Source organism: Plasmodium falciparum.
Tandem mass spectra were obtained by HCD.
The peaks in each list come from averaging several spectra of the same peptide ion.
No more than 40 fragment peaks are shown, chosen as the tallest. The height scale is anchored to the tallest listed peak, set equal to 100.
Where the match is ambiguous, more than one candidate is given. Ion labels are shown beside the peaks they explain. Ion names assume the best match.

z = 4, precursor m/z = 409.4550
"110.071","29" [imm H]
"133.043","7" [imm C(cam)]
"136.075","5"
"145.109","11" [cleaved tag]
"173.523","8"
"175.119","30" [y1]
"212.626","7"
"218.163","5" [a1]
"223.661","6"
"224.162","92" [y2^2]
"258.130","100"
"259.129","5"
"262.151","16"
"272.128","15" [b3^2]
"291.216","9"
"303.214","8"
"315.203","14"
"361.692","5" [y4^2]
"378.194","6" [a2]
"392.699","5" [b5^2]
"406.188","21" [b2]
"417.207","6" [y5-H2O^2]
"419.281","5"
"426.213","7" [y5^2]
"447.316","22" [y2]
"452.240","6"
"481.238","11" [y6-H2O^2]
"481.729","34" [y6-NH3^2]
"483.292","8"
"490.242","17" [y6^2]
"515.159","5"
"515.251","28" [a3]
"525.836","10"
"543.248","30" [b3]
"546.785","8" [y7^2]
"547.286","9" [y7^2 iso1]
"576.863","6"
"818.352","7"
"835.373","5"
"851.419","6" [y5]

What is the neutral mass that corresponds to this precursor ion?
It comes to 1633.791 Da, via (m/z − 1.00728) × 4.

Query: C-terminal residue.
Arginine [R].

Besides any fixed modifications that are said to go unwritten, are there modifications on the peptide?
Yes. To be listed: an iTRAQ 4-plex tag on the N-terminus, carbamidomethylation on C2, carbamidomethylation on C7 and an iTRAQ 4-plex tag on K9.

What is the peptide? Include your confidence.
1. (itraq4)-TC(cam)HIQEC(cam)DK(itraq4)R	99%

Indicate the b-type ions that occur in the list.
b2, b3 and b5.

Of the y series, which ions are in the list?
y1, y2, y4, y5, y6 and y7.

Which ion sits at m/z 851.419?
Peak m/z 851.419 -> y5: the last 5 residues (ECDKR), charge 1+.